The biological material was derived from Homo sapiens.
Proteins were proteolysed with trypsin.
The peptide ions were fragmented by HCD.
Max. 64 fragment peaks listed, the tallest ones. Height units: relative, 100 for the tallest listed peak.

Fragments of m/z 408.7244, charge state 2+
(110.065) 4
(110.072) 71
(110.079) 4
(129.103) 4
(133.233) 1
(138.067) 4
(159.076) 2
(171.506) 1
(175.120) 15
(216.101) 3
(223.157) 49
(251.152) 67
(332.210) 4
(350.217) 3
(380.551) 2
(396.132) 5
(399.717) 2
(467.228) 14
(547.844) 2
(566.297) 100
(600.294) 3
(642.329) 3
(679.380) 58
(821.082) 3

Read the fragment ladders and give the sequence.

The precursor m/z of 408.7244 at charge 2+ translates to a neutral mass of 815.434 Da.

Take water plus a proton (19.018) as the start and read the y series from the C-terminus:
y1 175.120: +156.102 = R
y3 467.228: +292.108 = possibly E + Y (order not shown)
y4 566.297: +99.069 = V
y5 679.380: +113.083 = L/I
Subtracting the last y ion from MH+: 137.06 = H

b-ion ladder, read starting at the N-terminus, from a single proton (1.007):
b2 251.152: +250.145 = possibly H + L/I (order not shown)
b3 350.217: +99.065 = V
b5 642.329: +292.112 = possibly E + Y (order not shown)
MH+ minus water minus the last b ion: 156.10 = R

Combined: HLV<gap 292.112>R. These steps give only the mass of each gap. Read L as L or I.

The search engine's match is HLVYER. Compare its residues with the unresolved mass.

YE accounts for the 292.112 gap (calc. 292.106).
Whole peptide: calculated 815.429 Da, measured 815.434.

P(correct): 90%
Peak identities: y4 (566.297), Imm-H (110.072), b2 (251.152), y5 (679.380), a2 (223.157), y1 (175.120), y3 (467.228), b3-18 (332.210), b5 (642.329), b3 (350.217), precursor-18^2 (399.717)